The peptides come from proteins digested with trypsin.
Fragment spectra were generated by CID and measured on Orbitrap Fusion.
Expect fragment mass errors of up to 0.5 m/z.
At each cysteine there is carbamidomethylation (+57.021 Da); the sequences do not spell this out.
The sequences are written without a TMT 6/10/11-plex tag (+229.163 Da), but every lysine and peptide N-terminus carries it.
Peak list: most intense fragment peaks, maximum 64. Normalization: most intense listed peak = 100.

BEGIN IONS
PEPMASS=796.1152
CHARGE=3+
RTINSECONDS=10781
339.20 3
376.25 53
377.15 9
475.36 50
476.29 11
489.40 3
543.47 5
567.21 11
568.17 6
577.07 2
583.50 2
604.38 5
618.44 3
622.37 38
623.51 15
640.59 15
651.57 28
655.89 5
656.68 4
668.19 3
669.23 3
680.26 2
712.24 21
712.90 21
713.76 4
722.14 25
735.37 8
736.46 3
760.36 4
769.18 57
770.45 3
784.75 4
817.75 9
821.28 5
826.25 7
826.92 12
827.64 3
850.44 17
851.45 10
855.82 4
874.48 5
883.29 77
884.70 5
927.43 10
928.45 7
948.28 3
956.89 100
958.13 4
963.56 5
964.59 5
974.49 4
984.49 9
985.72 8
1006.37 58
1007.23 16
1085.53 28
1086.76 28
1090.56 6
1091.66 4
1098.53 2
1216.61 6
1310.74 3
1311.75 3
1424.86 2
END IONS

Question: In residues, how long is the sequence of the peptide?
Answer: 16 residues.

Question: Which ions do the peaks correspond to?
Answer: 376.25 y1 +K, 475.36 y2 +V, 622.37 y3 +F, 735.37 y4 +L, 850.44 y5 +D, 963.56 y6 +I, 651.57 y9^2 +PQL, 821.28 b5, 984.49 b6 +Y, 1085.53 b7 +T, 1310.74 b9 +PQ, 655.89 b9^2, 712.24 b10^2 +L, 769.18 b11^2 +I, 826.92 b12^2 +D, 883.29 b13^2 +L, 956.89 b14^2 +F, 1006.37 b15^2 +V, 604.38 y3-H2O, 377.15 y1 M+1, 476.29 y2 M+1, 623.51 y3 M+1, 736.46 y4 M+1, 851.45 y5 M+1, 1311.75 b9 M+1

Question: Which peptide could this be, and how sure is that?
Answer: SFIDEYTPQLIDLFVK (confidence 99%)

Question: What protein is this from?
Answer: Proactivator polypeptide (PAPYR_4284, A0ABQ8UK23), residues 96 to 111.

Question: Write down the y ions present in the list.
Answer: y1, y2, y3, y4, y5, y6 and y9.